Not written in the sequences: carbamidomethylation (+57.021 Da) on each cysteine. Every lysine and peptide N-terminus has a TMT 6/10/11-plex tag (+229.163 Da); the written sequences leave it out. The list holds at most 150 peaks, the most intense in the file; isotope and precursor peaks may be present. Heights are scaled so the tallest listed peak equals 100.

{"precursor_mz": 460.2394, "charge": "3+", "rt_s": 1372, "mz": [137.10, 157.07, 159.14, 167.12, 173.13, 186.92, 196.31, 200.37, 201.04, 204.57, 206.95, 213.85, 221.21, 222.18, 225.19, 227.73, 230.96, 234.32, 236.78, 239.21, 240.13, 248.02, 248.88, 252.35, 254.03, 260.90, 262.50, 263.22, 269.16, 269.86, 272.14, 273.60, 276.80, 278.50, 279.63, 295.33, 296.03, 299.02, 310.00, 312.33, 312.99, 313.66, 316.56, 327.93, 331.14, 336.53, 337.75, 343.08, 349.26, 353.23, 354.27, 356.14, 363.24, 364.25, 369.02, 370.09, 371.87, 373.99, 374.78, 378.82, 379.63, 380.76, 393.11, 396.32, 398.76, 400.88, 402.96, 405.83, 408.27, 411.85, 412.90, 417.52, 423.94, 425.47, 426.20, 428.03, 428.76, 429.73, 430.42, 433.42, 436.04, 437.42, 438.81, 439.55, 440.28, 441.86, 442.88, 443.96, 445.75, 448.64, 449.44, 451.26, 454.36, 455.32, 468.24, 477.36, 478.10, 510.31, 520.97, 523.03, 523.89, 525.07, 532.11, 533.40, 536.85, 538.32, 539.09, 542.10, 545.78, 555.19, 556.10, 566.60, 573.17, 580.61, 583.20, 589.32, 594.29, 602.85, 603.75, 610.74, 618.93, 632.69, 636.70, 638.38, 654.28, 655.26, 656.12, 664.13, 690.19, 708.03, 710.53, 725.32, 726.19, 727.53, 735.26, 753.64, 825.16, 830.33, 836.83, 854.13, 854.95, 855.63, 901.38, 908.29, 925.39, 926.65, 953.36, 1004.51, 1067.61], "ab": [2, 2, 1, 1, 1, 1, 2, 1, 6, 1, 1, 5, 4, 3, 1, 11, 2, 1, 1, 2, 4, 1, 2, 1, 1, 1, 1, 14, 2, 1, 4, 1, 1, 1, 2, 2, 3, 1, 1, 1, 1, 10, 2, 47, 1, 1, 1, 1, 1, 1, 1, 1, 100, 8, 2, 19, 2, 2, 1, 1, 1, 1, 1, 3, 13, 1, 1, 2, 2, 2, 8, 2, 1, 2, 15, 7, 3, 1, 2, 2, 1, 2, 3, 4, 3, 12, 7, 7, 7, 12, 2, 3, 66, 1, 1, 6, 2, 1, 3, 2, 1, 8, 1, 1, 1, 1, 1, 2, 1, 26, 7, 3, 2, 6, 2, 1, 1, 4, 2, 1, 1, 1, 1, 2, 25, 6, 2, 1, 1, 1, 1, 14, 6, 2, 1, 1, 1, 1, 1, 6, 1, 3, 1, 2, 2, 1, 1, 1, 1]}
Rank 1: SHAEAVENHR
Confidence in the match: 99%
PTMs: only the fixed ones | Calculated mass: 1377.6952 Da | Error: +0.8 ppm | Explained intensity: 43% | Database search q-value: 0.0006 | Taxon: Paratrimastix pyriformis | Residues the ladder does not order: S1-H2, E4-V6, N8-H9
Assigned peaks: b2++ (227.73); b3++ (263.22); y5++ or b4++ (327.93); y6++ or b5++ (363.24); b6++ (412.90); y3 (426.20); b7++ (477.36); y4 (555.19); y4 M+1 (556.10); b9++ (602.85); y5 or b4 (654.28); y6 or b5 (725.32); y8 (925.39)

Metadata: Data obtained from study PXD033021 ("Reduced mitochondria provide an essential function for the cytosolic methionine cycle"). Organism(s): Paratrimastix pyriformis. Sample conditions: material: cells; tmt channels: differential centrifugation subcellular fractions (LOPIT). Cleaved with trypsin. Instrument: Orbitrap Fusion (fragmentation by CID). Fragment m/z values are accurate only to about 0.5.